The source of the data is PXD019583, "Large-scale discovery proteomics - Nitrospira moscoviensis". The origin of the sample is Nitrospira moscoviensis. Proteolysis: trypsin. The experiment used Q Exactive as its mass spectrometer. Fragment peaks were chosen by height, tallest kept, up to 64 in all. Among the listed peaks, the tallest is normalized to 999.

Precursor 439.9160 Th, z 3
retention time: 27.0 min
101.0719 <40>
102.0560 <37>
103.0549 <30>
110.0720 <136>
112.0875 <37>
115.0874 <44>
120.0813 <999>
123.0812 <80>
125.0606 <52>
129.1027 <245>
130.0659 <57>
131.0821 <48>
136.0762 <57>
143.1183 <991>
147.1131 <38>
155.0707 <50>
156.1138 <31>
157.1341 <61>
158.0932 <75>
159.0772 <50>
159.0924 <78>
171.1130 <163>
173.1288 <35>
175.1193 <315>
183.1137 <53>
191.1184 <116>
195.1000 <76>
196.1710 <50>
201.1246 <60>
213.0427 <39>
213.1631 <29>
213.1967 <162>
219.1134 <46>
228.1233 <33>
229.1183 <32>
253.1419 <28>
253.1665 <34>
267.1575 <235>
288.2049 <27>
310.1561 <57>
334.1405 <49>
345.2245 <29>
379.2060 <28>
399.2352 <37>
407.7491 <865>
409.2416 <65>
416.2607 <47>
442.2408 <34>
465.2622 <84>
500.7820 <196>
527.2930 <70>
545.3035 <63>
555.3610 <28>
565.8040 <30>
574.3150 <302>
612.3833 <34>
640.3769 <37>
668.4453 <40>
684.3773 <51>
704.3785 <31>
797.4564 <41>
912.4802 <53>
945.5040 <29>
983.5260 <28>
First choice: GLFADIREQIR
Posterior probability: 0.99
Also possible: n/a
Backbone bonds with an ion: 8 of 10
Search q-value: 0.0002
Species: Nitrospira moscoviensis
Precursor neutral mass: 1316.726 Da
Order taken from the database: G1-L2, I6-R7
Peak annotations: 120.0813 = imm F, 143.1183 = a2, 407.7491 = y6^2, 175.1193 = y1, 574.3150 = y9^2, 500.7820 = y8^2, 171.1130 = b2, 191.1184 = internal FA-28, 465.2622 = y7^2, 158.0932 = y1-17, 527.2930 = y4-18, 545.3035 = y4, 201.1246 = internal DI-28, 684.3773 = y5-17, 334.1405 = internal FAD, 416.2607 = y3, 219.1134 = internal FA, 797.4564 = y6-17, 101.0719 = imm Q, 102.0560 = imm E, 399.2352 = y3-17, 112.0875 = imm R-17, 229.1183 = internal DI, 565.8040 = y9-17^2, 983.5260 = y8-17, 288.2049 = y2